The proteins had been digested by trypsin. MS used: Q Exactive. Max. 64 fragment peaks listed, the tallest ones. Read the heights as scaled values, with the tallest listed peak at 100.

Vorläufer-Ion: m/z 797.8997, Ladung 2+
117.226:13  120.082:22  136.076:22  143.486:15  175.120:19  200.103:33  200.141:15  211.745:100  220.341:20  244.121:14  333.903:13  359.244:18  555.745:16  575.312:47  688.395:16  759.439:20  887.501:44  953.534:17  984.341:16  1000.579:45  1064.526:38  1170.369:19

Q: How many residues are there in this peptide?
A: Its length is 14 residues.

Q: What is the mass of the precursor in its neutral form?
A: Mass (neutral) 1593.785 Da, computed as (m/z − 1.00728) × 2.

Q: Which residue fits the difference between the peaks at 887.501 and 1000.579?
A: The observed gap, 113.078, agrees with the residue mass of leucine or isoleucine (L/I), 113.084.

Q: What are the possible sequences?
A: AQM[Oxidation]TM[Oxidation]IQAITDALR - almost certain

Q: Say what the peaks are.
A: 575.312 (y5), 1000.579 (y9), 887.501 (y8), 200.103 (b2), 759.439 (y7), 175.120 (y1), 359.244 (y3), 688.395 (y6)

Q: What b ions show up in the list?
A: b2.

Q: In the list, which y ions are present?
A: y1, y3, y5, y6, y7, y8 and y9.